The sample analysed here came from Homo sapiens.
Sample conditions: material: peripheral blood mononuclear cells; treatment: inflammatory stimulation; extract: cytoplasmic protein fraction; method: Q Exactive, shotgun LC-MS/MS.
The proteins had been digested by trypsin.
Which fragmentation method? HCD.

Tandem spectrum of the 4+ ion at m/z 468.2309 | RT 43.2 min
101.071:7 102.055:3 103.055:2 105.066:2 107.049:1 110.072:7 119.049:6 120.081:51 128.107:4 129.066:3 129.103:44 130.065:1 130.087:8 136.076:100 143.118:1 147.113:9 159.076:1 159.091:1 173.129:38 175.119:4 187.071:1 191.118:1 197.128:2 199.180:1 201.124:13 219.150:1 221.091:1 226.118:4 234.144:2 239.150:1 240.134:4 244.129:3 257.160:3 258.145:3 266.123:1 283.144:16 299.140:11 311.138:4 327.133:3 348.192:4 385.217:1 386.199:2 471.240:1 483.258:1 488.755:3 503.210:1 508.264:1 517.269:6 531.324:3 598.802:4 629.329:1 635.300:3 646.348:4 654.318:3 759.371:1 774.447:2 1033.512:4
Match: TVFYYYGSDKDKQQK (prob. 99%)
Chemical formula: C86H124N20O27; Precursor mass error: +0.0 ppm; Cleavages seen: 9 of 14; Source protein: Src kinase-associated phosphoprotein 2 (SKAP2, O75563); Protein positions: 147-161; Order taken from the database: T1-V2, S8-D9, K12-Q14
What each peak is:
| m/z | ion |
|---|---|
| 147.113 | y1 |
| 531.324 | y4 |
| 646.348 | y5 |
| 774.447 | y6 |
| 488.755 | y8++ |
| 1033.512 | y9 |
| 517.269 | y9++ |
| 598.802 | y10++ |
| 201.124 | b2 |
| 348.192 | b3 |
| 129.103 | y1-H2O |
| 130.087 | y1-NH3 |
| 257.160 | y2-H2O |
| 258.145 | y2-NH3 |
| 385.217 | y3-H2O |
| 386.199 | y3-NH3 |
| 629.329 | y5-NH3 |
| 508.264 | y9-H2O++ |
| 173.129 | a2 |
| 221.091 | int. YG |
| 244.129 | int. DK |
| 283.144 | int. FY-CO |
| 299.140 | int. YY-CO |
| 311.138 | int. FY |
| 327.133 | int. YY |
| 101.071 | Imm-Q |
| 120.081 | Imm-F |
| 136.076 | Imm-Y |